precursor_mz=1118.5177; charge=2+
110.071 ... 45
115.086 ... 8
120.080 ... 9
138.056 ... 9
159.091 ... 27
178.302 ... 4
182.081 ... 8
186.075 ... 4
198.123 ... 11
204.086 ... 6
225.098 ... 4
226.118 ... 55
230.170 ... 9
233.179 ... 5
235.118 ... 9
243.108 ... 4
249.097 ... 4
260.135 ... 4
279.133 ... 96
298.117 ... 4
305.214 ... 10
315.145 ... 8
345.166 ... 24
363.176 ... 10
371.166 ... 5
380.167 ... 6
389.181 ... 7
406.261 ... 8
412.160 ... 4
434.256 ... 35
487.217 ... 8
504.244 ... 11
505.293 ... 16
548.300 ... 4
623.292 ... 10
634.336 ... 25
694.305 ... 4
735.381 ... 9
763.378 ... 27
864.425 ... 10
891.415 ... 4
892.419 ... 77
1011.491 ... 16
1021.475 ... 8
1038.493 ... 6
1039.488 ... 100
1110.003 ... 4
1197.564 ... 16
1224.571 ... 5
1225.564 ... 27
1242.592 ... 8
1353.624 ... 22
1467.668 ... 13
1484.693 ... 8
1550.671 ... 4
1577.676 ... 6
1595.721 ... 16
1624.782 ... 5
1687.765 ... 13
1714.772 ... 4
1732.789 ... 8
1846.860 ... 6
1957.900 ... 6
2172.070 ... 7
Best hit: (+304.21)-EAEEEFWQNQHPQPY (prob. 99%)
Modifications: a TMTpro tag on the N-terminus; Calculated mass: 2235.0194 Da; Mass error: +0.7 ppm; Share of listed intensity explained: 80%; Bond coverage: 13 of 14; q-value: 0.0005; Source protein: NADH dehydrogenase [ubiquinone] 1 beta subcomplex subunit 9 (Ndufb9, Q9CQJ8); Location: 66-80; Species: Mus musculus
Peak labels: 182.081 y1 | 279.133 y2 | 504.244 y4 | 434.256 b1 | 505.293 b2 | 634.336 b3 | 763.378 b4 | 892.419 b5 | 1039.488 b6 | 1225.564 b7 | 1353.624 b8 | 1467.668 b9 | 1595.721 b10 | 1732.789 b11 | 1957.900 b13 | 389.181 y3-H2O | 487.217 y4-NH3 | 1021.475 b6-H2O | 1714.772 b11-H2O | 406.261 a1 | 735.381 a4 | 864.425 a5 | 1011.491 a6 | 1110.003 prec-NH3++ | 198.123 internal PQ-CO | 226.118 internal PQ | 235.118 internal HP | 243.108 internal QN | 315.145 internal WQ | 363.176 internal QHP | 371.166 internal QNQ | 380.167 internal NQH | 110.071 imm H | 120.080 imm F | 159.091 imm W | 305.214 tag ion

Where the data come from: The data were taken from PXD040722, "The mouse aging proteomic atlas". organism=Mus musculus. Recorded for this sample: strain: C57BL/6J; genotype: wild type; mixed in run: ages 6, 15, 24 and 30 months. Proteins were subjected to digestion with trypsin. Measurements were performed with Orbitrap Fusion Lumos as the instrument.